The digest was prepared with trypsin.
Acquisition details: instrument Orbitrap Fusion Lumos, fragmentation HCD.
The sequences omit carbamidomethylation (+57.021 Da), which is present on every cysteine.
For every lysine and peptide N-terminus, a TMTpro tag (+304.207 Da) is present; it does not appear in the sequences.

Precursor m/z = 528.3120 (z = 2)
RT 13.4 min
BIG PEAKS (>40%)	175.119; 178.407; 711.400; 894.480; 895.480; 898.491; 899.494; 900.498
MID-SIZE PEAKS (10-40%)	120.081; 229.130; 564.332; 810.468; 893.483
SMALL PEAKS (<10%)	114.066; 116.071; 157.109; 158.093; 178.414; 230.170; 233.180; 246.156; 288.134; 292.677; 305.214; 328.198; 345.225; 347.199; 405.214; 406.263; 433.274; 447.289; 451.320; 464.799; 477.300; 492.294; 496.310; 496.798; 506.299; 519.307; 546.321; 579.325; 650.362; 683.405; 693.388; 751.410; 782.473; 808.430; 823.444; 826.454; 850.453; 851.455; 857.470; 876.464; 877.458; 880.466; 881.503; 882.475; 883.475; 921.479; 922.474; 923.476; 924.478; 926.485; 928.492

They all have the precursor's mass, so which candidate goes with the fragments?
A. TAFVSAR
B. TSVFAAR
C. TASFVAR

C. The b and y ion matches total 8 for A, 6 for B and 12 for C.

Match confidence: high, 99%
Fragment ions:
mz,ion
120.08,imm. F
157.11,y1-H2O+
158.09,y1-NH3+
175.12,y1+
229.13,y2-NH3+
246.16,y2+
305.21,cleaved tag
328.20,y3-NH3+
345.23,y3+
405.21,internal ASFV
406.26,b1+
477.30,b2+
492.29,y4+
519.31,precursor-H2O++
546.32,b3-H2O+
564.33,b3+
579.33,y5+
650.36,y6+
683.41,a4+
693.39,b4-H2O+
711.40,b4+
782.47,a5+
810.47,b5+
881.50,b6+